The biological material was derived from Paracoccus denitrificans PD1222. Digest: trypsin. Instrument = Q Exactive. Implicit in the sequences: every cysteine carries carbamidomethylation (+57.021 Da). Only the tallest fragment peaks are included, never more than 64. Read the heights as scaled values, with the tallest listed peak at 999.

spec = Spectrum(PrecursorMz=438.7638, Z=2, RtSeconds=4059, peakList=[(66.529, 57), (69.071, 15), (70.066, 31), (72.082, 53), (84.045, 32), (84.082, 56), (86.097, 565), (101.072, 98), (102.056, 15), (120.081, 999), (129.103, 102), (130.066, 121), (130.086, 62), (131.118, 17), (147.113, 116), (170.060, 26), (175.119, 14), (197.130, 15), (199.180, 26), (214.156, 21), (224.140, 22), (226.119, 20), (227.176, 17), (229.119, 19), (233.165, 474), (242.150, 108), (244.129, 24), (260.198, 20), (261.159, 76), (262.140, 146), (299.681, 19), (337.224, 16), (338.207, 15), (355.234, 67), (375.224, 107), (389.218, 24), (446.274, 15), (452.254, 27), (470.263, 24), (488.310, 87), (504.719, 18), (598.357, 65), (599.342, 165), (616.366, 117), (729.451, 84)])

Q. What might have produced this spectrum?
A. FLQLLDK
Probability correct: 0.99

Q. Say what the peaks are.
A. 84.045 [immonium Q-NH3], 84.082 [immonium K-NH3], 86.097 [immonium L/I], 101.072 [immonium Q], 120.081 [immonium F], 129.103 [y1-H2O], 130.086 [y1-NH3], 147.113 [y1], 199.180 [LL-CO internal], 214.156 [LQ-CO internal], 227.176 [LL internal], 229.119 [LD internal], 233.165 [a2], 242.150 [LQ internal], 244.129 [y2-H2O], 261.159 [b2], 262.140 [y2], 299.681 [y5-H2O^2+], 355.234 [LQL internal], 375.224 [y3], 389.218 [b3], 470.263 [QLLD internal], 488.310 [y4], 598.357 [b5-NH3], 599.342 [y5-NH3], 616.366 [y5], 729.451 [y6]

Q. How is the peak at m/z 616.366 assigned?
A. The signal at m/z 616.366 corresponds to y5, namely the last 5 residues (QLLDK), charge 1+.